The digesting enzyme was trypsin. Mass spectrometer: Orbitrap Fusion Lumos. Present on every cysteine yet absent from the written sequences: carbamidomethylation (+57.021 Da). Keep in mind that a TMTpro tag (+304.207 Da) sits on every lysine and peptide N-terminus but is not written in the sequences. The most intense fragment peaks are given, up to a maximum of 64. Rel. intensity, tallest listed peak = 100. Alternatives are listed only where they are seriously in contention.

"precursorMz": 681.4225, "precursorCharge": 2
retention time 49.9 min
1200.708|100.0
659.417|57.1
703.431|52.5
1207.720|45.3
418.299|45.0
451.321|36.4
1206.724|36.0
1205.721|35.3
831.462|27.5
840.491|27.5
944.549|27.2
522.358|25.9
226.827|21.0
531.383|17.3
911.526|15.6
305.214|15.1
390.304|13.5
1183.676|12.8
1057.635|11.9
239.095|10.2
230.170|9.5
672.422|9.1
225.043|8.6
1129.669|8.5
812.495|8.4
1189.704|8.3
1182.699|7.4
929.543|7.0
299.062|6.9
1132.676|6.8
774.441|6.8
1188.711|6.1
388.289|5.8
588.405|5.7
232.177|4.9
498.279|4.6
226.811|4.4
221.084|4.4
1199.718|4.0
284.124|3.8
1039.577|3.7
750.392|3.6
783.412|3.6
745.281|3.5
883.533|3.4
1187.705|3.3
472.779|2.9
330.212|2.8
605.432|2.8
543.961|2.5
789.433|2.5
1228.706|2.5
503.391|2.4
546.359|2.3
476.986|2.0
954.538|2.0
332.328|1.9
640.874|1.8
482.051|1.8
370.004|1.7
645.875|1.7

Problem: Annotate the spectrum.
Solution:
  305.214 cleaved tag
  390.304 a1
  418.299 b1
  451.321 y1
  472.779 y6++
  503.391 a2
  522.358 y2
  531.383 b2
  588.405 b3
  659.417 y3
  672.422 prec-H2O++
  703.431 b4
  774.441 y4
  812.495 a5
  831.462 y5
  840.491 b5
  883.533 a6
  911.526 b6
  944.549 y6

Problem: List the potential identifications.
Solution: LLGDHAK (firm, 99%)

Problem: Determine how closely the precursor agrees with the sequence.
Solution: The calculated m/z equals 681.4235; accordingly, the error equals -1.4 ppm.

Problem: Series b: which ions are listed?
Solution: b1, b2, b3, b4, b5 and b6.

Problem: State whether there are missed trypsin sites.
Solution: Missed cleavages: none.

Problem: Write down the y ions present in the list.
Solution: y1, y2, y3, y4, y5 and y6.